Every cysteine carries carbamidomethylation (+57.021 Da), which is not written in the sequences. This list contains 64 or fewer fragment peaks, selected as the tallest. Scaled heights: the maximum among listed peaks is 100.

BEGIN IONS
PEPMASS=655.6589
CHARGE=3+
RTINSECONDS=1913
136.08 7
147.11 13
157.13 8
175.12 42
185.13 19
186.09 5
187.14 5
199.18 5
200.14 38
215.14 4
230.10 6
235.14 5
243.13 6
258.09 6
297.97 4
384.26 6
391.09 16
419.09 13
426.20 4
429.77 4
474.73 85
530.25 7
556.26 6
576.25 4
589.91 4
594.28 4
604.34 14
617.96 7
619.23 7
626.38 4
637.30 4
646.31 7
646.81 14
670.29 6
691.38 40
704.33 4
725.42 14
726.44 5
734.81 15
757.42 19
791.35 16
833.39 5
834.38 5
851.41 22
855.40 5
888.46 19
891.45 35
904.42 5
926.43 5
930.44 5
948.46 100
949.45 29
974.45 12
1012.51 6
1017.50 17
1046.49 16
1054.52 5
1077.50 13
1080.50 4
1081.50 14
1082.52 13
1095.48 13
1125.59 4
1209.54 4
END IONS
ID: IAAKLEMMEPCSSVKDR [0.99]
Mods: only the fixed ones
Monoisotopic mass: 1963.9529 Da
Intensity explained: 64%
Backbone bonds with an ion: 13 of 16
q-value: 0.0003
Measured neutral mass: 1963.955 Da
Order not fixed by the main ion series: S13-D16
Annotation: [(948.46, "y8"), (474.73, "y8++"), (175.12, "y1"), (691.38, "y6"), (200.14, "AK internal"), (851.41, "y7"), (185.13, "b2"), (888.46, "b8"), (757.42, "b7"), (1017.50, "b9"), (791.35, "y13++"), (734.81, "y12++"), (604.34, "y5"), (1077.50, "y9"), (157.13, "a2"), (530.25, "y9-H2O++"), (617.96, "y16+++"), (243.13, "LE internal"), (670.29, "y11++"), (384.26, "b4"), (258.09, "PC internal"), (230.10, "PC-CO internal"), (833.39, "y7-H2O"), (855.40, "y14++"), (834.38, "y7-NH3"), (926.43, "y16++"), (930.44, "y8-H2O"), (594.28, "y15+++"), (626.38, "b6"), (426.20, "y7++"), (215.14, "LE-CO internal")]

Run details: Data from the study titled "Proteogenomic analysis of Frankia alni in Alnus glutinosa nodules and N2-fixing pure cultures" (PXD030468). Conditions of this sample: organism: Frankia alni; strain: ACN14a. The proteins underwent trypsin digestion. Data acquired on Q Exactive HF.